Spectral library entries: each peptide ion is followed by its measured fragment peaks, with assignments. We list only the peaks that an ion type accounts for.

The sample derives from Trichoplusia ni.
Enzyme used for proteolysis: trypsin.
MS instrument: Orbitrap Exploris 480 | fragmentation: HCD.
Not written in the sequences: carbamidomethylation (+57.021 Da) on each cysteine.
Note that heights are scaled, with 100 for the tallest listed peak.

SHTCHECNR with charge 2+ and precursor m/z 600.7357
197.11 [15] [a2]
225.10 [79] [b2]
479.69 [16] [y7-18(2+)]
557.22 [30] [y8(2+)]
591.73 [35] [prec-18(2+)]
715.30 [30] [y5]
875.33 [36] [y6]
976.38 [100] [y7]
How sure: 99%

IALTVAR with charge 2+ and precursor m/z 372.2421
157.13 [58] [a2]
158.09 [4] [y1-17]
173.13 [2] [TV-28 internal]
175.12 [19] [y1]
185.13 [44] [b2]
187.15 [3] [LT-28 internal]
197.13 [2] [LT-18 internal]
201.13 [3] [TV internal]
215.14 [6] [LT internal]
229.13 [12] [y2-17]
246.16 [6] [y2]
268.17 [2] [ALT-18 internal]
271.18 [3] [y5-18(2+)]
286.18 [4] [ALT internal]
296.20 [3] [LTV-18 internal]
298.21 [1] [b3]
306.70 [2] [y6-18(2+)]
314.21 [1] [LTV internal]
328.20 [5] [y3-17]
345.23 [16] [y3]
385.25 [2] [ALTV internal]
428.26 [1] [y4-18]
429.25 [3] [y4-17]
446.27 [59] [y4]
541.35 [6] [y5-18]
559.36 [100] [y5]
612.39 [7] [y6-18]
613.37 [2] [y6-17]
630.40 [99] [y6]
How sure: 99%

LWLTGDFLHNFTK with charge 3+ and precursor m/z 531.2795
120.08 [42] [Imm-F]
129.10 [23] [y1-18]
130.09 [19] [y1-17]
147.11 [21] [y1]
159.09 [68] [Imm-W]
187.15 [31] [LT-28 internal]
215.14 [10] [LT internal]
230.15 [9] [y2-18]
248.16 [20] [y2]
272.18 [100] [a2]
274.11 [18] [TGD internal]
300.17 [45] [b2]
453.75 [9] [y7(2+)]
509.28 [25] [y4]
539.77 [22] [y9(2+)]
590.30 [38] [y10(2+)]
646.34 [42] [y5]
759.42 [17] [y6]
906.49 [15] [y7]
1078.53 [36] [y9]
1179.58 [22] [y10]
How sure: 99%